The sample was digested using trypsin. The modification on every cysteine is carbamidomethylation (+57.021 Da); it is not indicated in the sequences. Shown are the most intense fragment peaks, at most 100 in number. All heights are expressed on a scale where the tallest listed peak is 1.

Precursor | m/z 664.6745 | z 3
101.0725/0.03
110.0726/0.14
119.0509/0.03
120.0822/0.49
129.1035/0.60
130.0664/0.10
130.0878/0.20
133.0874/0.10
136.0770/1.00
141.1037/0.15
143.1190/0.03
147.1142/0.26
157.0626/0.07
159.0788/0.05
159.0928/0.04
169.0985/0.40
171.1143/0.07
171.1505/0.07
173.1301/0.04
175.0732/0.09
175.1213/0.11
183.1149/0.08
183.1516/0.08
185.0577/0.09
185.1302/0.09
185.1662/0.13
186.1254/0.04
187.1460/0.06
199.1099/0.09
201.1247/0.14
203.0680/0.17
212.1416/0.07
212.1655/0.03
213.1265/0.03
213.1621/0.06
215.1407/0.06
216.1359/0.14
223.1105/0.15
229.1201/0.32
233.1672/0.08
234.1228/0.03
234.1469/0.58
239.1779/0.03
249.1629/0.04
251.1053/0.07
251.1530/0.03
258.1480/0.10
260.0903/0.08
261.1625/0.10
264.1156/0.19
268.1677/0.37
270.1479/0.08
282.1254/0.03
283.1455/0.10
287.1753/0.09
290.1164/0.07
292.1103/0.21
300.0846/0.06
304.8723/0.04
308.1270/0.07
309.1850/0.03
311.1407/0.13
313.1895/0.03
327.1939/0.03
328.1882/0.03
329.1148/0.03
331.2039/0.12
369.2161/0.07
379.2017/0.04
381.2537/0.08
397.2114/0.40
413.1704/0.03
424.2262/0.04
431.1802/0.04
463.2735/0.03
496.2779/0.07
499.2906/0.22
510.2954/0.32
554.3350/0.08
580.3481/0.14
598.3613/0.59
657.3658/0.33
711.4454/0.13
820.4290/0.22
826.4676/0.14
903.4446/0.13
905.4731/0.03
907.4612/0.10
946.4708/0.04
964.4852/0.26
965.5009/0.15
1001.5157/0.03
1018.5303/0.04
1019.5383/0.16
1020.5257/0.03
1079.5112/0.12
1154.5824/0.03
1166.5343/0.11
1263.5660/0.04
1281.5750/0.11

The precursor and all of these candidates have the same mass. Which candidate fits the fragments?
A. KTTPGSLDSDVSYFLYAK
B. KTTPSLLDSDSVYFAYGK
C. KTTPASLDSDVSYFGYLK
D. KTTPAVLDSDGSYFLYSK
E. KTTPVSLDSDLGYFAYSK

The peptide is KTTPAVLDSDGSYFLYSK (D). Matched b and y ions stand at 2 for A, 4 for B, 3 for C, 17 for D and 5 for E.

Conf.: 99%
Peaks accounted for: 136.08 -> immonium Y, 129.10 -> y1-H2O, 598.36 -> b6, 234.15 -> y2, 120.08 -> immonium F, 397.21 -> y3, 169.10 -> PA internal, 268.17 -> PAV internal, 657.37 -> y5, 510.30 -> y4, 229.12 -> LD internal, 964.49 -> y8, 147.11 -> y1, 820.43 -> y6, 499.29 -> b5, 130.09 -> y1-NH3, 203.07 -> DS internal, 223.11 -> SY-CO internal, 141.10 -> PA-CO internal, 201.12 -> LD-CO internal, 580.35 -> b6-H2O, 826.47 -> b8, 216.14 -> y2-H2O, 311.14 -> YF internal, 185.17 -> VL-CO internal, 711.45 -> b7, 1079.51 -> y9, 331.20 -> b3, 1166.53 -> y10, 1281.58 -> y11, 283.15 -> YF-CO internal, 907.46 -> y7, 261.16 -> FL internal, 175.07 -> DS-CO internal, 185.06 -> DS-H2O internal, 199.11 -> y3^2+, 381.25 -> PAVL internal, 270.15 -> TPA internal, 233.17 -> FL-CO internal, 260.09 -> SDG internal, 496.28 -> PAVLD internal, 171.11 -> AV internal, 212.14 -> b2-H2O, 369.22 -> TPAV internal, 308.13 -> GSY internal, 251.11 -> SY internal, 290.12 -> GSY-H2O internal, 213.16 -> VL internal, 424.23 -> YFL internal, 1263.57 -> y11-H2O, 946.47 -> y8-H2O, 379.20 -> y3-H2O, 431.18 -> LDSD internal, 313.19 -> b3-H2O, 1154.58 -> b12-H2O, 328.19 -> VLD internal, 143.12 -> AV-CO internal, 213.13 -> b2-NH3